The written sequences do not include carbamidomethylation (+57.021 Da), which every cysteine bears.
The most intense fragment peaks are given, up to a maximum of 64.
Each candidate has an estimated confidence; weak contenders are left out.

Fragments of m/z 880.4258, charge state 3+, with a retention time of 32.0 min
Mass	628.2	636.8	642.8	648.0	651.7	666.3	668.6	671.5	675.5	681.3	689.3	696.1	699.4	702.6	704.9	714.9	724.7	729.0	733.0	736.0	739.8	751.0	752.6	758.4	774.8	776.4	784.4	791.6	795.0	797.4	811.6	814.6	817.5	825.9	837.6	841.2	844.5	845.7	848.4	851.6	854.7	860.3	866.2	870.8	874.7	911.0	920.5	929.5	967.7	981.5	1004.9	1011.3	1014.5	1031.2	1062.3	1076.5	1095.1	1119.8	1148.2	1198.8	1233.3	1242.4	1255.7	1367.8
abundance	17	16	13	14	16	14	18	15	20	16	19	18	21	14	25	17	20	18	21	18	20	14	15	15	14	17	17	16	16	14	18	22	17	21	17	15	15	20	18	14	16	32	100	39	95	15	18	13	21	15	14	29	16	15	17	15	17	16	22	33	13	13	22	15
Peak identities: parent-H2O+++ at 874.7; y_25++ at 1198.8; y_18++ at 860.3; y_24++ at 1148.2; b_15++ at 733.0; b_17++ at 825.9; b_9 at 920.5; b_16++ at 776.4; y_13++ at 636.8; y_23++ at 1119.8; b_18++ at 854.7; b_26++ at 1233.3
Proposed sequence: SRTGSESSQTGSTTPSVGTGPTGRTSR (prob. 99%)
Mods: none
Formula: C102H175N37O45
Monoisotopic mass: 2638.2543 Da
Precursor error: +0.5 ppm
Share of listed intensity explained: 24%
Backbone bonds with an ion: 10 of 26
Source protein: Eukaryotic translation initiation factor 4B (EIF4B, A0A6J0SHE3)
Position in protein: 417-443
Order taken from the database: S1-R2, S5-Q9, T10-T14, T19-S26

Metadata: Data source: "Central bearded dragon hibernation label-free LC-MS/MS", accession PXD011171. The sample was sourced from Pogona vitticeps. The enzyme used for digestion was trypsin. Acquired on Orbitrap Fusion Lumos. Fragment m/z values are accurate only to about 0.5.